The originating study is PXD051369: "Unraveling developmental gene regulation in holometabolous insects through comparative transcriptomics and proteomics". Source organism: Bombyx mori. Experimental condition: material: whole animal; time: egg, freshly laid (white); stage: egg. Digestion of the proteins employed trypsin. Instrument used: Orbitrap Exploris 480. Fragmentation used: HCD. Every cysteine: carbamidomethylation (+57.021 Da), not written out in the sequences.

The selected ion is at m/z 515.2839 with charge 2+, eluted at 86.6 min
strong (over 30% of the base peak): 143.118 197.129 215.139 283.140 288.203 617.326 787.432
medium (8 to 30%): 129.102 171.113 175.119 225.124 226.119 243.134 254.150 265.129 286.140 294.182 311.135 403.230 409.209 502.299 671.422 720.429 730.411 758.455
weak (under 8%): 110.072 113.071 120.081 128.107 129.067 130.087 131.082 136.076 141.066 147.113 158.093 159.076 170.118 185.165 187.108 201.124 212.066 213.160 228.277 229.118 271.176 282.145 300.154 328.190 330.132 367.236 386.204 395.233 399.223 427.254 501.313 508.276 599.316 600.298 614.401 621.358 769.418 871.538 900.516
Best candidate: ELGLDVDLR (confidence 99%)
Explained intensity: 64%
Neutral mass: 1028.553 Da
Marked peaks: 288.203 y2; 215.139 a2; 787.432 y7; 617.326 y5; 143.118 int. LG-CO; 225.124 b2-H2O; 502.299 y4; 175.119 y1; 403.230 y3; 286.140 int. GLD; 171.113 int. LG; 730.411 y6; 243.134 b2; 300.154 b3; 201.124 int. LD-CO; 271.176 y2-NH3; 330.132 int. DVD; 229.118 int. LD; 158.093 y1-NH3; 900.516 y8; 386.204 y3-NH3; 395.233 b4-H2O; 600.298 y5-NH3; 328.190 int. LDV; 282.145 b3-H2O; 599.316 y5-H2O; 769.418 y7-H2O; 399.223 int. LGLD